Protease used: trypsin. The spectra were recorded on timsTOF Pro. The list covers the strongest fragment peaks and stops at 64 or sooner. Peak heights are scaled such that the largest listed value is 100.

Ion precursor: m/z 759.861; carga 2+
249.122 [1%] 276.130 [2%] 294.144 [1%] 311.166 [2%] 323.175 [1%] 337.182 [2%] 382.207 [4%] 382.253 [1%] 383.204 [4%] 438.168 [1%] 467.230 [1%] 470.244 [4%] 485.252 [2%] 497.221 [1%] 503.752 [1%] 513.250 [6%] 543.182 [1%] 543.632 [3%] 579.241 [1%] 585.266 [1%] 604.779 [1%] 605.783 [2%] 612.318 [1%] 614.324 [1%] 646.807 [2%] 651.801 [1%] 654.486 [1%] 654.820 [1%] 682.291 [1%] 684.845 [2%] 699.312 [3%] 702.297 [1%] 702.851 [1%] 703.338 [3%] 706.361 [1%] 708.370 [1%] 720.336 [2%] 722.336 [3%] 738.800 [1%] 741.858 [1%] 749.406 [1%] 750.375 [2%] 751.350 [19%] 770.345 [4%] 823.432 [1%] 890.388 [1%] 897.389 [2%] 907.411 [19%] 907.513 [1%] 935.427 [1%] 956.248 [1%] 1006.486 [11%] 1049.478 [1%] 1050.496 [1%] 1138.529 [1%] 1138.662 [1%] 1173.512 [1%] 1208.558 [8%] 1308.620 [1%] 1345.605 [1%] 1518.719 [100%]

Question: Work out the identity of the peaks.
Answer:
- p, 1518.719
- p-NH3++, 751.350
- y8, 907.411
- y9, 1006.486
- y11, 1208.558
- b5, 513.250
- y7, 770.345
- b4, 382.207
- y4, 470.244
- y6, 699.312
- b3, 311.166
- a5, 485.252
- y13++, 702.851
- y11++, 604.779
- y9++, 503.752
- y6-NH3, 682.291
- b6, 612.318
- y8-NH3, 890.388
- b3-NH3, 294.144
- y5, 585.266
- b10, 1049.478

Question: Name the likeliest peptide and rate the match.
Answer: NPVAMVHANDGTHR
Conf.: 99%

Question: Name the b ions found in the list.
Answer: b3, b4, b5, b6 and b10.

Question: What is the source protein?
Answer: HHIP-like protein 1 (EOD39_0929, A0A444UJL7, Acipenser ruthenus), residues 202 to 215; number of other genes with the same peptide: 13.

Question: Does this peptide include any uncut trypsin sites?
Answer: Missed sites: 0.